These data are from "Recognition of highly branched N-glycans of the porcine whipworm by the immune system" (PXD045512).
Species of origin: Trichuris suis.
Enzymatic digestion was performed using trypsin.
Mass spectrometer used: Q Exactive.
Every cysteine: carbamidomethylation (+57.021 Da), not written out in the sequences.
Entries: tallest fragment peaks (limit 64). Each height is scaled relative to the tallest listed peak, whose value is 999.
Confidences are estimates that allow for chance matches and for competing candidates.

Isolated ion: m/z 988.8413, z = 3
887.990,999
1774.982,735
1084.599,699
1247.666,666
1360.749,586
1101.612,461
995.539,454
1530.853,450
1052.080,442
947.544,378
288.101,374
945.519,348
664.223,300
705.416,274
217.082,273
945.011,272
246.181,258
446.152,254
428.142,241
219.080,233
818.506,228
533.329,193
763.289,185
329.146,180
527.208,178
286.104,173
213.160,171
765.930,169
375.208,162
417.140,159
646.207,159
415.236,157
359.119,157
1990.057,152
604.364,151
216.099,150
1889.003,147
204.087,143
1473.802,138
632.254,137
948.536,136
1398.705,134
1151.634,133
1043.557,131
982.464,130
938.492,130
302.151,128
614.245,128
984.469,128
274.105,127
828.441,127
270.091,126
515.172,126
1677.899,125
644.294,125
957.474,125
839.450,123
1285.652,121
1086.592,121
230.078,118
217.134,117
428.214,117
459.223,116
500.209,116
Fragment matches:
213.160	VL internal
216.099	TN internal
217.082	SE internal
219.080	b2
230.078	GGD internal
246.181	y2
274.105	SEG internal
288.101	b3-H2O
302.151	PFG internal
329.146	GGDV internal
359.119	EGGD internal
415.236	PFGL internal
417.140	b4-H2O
533.329	y5
604.364	y6
646.207	b7-H2O
664.223	b7
705.416	y7
763.289	b8
765.930	y14²⁺
818.506	y8
839.450	y15²⁺
887.990	y16²⁺
945.011	y17²⁺
945.519	y17²⁺+i
947.544	y9
995.539	y18²⁺
1043.557	y19-NH3²⁺
1052.080	y19²⁺
1084.599	y10
1101.612	y20²⁺
1247.666	y11
1360.749	y12
1530.853	y14
1677.899	y15
1774.982	y16
1889.003	y17
1990.057	y18
Candidate: MSSEGGDVVLTNPFGLLYHEITASSLVK
Estimated confidence: 99%
Chemical formula: C132H210N32O43S | Monoisotopic mass: 2963.4950 Da | Explained intensity: 75% | Cleavages seen: 18 of 27 | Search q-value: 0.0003 | Organism: Trichuris suis